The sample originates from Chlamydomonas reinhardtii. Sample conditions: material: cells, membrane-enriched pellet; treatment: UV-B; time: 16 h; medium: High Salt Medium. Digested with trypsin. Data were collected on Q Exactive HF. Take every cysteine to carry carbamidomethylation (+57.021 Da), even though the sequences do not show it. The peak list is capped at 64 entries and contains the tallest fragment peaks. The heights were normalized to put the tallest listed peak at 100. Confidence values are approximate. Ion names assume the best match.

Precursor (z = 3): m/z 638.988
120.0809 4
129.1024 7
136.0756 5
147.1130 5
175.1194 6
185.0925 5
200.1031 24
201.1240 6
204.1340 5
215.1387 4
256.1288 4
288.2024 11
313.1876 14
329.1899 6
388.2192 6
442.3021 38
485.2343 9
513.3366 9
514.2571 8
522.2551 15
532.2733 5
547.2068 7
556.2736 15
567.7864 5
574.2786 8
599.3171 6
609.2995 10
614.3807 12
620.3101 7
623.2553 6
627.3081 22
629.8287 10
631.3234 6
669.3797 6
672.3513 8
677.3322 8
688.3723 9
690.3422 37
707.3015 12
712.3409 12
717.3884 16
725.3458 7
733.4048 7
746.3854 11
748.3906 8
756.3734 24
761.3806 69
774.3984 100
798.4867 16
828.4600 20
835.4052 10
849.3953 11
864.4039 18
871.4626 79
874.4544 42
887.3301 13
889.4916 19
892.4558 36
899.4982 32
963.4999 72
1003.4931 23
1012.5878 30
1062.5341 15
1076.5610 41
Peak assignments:
- 147.11: y1
- 204.13: y2
- 532.27: y5
- 690.34: y7
- 761.38: y8
- 874.45: y9
- 185.09: b2
- 256.13: b3
- 485.23: b6
- 556.27: b7
- 627.31: b8
- 129.10: y1-H2O
- 514.26: y5-H2O
- 892.46: y21-H2O 2+
- 599.32: a8
- 200.10: int(GAA)
- 313.19: int(QLA)
Sequences that fit:
  [Acetyl]-AAATGAAAAAGSQLASAQEAGK 0.85
  another sequence or form 0.15
PTMs: acetylation on the N-terminus
Molecular formula: C78H131N25O31
Calculated mass: 1913.9443 Da
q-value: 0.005
Protein: Uncharacterized protein (CHLRE_06g263250v5, A0A2K3DMT2)
Protein's organism: Chlamydomonas reinhardtii